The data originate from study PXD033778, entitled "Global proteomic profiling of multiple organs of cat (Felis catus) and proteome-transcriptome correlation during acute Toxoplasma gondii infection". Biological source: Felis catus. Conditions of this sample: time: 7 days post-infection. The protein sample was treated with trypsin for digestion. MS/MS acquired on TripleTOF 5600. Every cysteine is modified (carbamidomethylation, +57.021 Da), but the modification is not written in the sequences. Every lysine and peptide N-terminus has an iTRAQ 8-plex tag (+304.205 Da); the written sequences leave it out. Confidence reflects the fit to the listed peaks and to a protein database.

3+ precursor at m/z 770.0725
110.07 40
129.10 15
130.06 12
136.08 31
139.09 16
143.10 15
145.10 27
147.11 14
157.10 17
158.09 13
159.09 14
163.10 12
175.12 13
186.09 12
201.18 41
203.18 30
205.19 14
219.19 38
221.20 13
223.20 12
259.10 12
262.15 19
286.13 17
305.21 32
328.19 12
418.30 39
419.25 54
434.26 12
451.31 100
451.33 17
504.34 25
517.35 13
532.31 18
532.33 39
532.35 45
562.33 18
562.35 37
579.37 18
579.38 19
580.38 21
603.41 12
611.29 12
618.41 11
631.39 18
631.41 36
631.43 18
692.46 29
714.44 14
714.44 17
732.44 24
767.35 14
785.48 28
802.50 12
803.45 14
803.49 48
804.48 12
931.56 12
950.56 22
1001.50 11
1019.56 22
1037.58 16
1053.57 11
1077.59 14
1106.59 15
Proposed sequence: NLVTAFSSMDDMLQK [secure]
Mods: only the fixed ones | Elemental formula: C86[13C]14H166N24[15N]2O31S2 | Calculated mass: 2307.2064 Da | Bonds covered: 11 of 14 | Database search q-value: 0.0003 | From protein: Collagen type XV alpha 1 chain (COL15A1, A0ABI7WW93) | Residues: 1151-1165 | Observed mass: 2307.196 Da | Stretches of unproven order: S8-M9, D10-M12
Assignments:
y1 +K	451.31
y2 +Q	579.38
y3 +L	692.46
y6 +DDM	1053.57
b1 +N	419.25
b2 +L	532.35
b3 +V	631.41
b4 +T	732.44
b5 +A	803.49
b6 +F	950.56
b7 +S	1037.58
y2-NH3	562.35
b4-H2O	714.44
b5-H2O	785.48
b7-H2O	1019.56
a2	504.34
a3	603.41